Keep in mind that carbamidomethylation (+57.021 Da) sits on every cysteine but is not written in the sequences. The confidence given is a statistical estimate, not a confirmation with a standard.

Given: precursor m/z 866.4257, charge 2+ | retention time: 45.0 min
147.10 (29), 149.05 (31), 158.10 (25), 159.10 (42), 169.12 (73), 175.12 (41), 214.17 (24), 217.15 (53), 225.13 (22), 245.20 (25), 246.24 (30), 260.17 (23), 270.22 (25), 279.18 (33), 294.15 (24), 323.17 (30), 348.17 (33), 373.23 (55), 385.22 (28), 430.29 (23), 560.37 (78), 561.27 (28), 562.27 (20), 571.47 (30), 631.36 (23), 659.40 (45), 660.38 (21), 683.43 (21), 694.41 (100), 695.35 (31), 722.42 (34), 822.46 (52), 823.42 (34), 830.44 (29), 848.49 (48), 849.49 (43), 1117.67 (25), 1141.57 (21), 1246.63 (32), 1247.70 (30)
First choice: LMQIENEENHSLFK, probability 90%
PTMs: none; Calculated mass: 1730.8298 Da; Error: +4.1 ppm; Cleavages seen: 7 of 13; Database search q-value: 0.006; Protein: Trichohyalin-plectin-homology domain-containing protein (Tb11.01.2800, Q383H7); Protein positions: 218-231; Taxon: Trypanosoma brucei; Precursor neutral mass: 1730.837 Da; Order taken from the database: L1-M2, N6-N9, H10-L12
Peaks accounted for:
  147.10 y1
  217.15 a2
  245.20 b2
  294.15 y2
  373.23 b3
  631.36 y5
  830.44 a7
  1117.67 y9
  1246.63 y10
  1247.70 y10 isotope

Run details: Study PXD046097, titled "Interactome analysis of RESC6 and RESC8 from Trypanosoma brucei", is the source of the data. Sample: Trypanosoma brucei. Conditions of this sample: strain: procyclic form 29-13; material: mitochondrial extract; extract: streptavidin pulldown of biotinylated proteins; genotype: RESC6-TurboID, RESC14 RNAi. Protease for the digest: trypsin. Peptides were fragmented with HCD and the spectra were recorded on Orbitrap Fusion Lumos. The fragment scans are low resolution (about ±0.5 m/z).